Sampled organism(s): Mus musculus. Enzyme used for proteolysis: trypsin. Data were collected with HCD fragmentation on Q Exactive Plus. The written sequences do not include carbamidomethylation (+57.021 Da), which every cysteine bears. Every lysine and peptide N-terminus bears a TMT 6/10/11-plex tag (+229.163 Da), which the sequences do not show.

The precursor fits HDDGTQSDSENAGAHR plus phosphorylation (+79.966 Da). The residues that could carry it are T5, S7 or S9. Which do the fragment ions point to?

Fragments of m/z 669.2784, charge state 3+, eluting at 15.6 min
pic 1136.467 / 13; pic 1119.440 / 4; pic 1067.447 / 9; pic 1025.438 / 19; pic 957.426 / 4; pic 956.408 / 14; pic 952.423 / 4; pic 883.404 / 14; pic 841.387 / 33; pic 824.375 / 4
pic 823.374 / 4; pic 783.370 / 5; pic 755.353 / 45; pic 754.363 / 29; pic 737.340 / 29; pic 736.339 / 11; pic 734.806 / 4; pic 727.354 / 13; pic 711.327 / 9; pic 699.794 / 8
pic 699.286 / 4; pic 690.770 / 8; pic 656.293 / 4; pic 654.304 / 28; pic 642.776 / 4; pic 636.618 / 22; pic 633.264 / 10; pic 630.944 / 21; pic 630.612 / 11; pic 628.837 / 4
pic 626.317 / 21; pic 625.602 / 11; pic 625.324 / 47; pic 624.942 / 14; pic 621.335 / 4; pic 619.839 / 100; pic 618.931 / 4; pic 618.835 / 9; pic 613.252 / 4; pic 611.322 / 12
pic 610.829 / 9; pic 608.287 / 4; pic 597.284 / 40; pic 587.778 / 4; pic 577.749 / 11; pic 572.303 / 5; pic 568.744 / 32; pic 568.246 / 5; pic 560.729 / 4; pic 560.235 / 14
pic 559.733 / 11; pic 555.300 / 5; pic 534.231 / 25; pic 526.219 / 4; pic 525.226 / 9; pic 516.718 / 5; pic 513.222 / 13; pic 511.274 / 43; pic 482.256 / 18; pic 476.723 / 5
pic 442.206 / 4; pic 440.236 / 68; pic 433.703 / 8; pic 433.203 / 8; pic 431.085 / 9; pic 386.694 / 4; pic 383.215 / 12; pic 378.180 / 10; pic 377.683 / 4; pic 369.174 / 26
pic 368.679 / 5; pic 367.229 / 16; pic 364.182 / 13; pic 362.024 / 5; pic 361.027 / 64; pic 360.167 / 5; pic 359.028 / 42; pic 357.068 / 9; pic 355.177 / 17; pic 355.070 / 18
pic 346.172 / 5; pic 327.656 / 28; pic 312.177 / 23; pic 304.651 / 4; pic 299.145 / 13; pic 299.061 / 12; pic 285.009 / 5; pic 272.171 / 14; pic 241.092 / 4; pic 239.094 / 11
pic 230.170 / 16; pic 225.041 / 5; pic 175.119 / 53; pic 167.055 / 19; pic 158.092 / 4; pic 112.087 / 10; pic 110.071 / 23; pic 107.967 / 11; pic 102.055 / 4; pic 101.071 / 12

The modification is placed on S7, which gives HDDGTQS[Phospho]DSENAGAHR. Judged by b5++ at 378.180, b5+ at 755.353 and b6+ at 883.404, the fit is to S7 and not to T5. The assignment to S7 agrees with y8+ at 841.387 and y9+ at 956.408, while the assignment to S9 does not.

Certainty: near certain, 99%
Annotated peaks: y1+ (175.12) | y2+ (312.18) | y3+ (383.22) | y4+ (440.24) | y5+ (511.27) | y7+ (754.36) | y7++ (377.68) | y8+ (841.39) | y9+ (956.41) | b1+ (367.23) | b2+ (482.26) | b3+ (597.28) | b3++ (299.15) | b4+ (654.30) | b4++ (327.66) | b5+ (755.35) | b5++ (378.18) | b6+ (883.40) | b6++ (442.21) | y1-NH3+ (158.09) | y6-NH3+ (608.29) | y6-NH3++ (304.65) | y7-H2O++ (368.68) | y8-H2O+ (823.37) | y10-H3PO4+ (1025.44) | y10-H3PO4++ (513.22) | y13-H3PO4++ (656.29) | b5-H2O+ (737.34) | b5-H2O++ (369.17) | b6-H2O++ (433.20) | b7-H3PO4+ (952.42) | b7-H3PO4++ (476.72) | b8-H3PO4++ (534.23) | b9-H3PO4++ (577.75) | b11-H3PO4++ (699.29) | b12-H3PO4++ (734.81) | a5+ (727.35) | precursor-H3PO4+++ (636.62) | Imm-Q (101.07) | Imm-E (102.06) | Imm-H (110.07) | Imm-R-NH3 (112.09) | cleaved tag (230.17) | b6-H2O++ isotope (433.70) | y8-H2O+ isotope (824.38)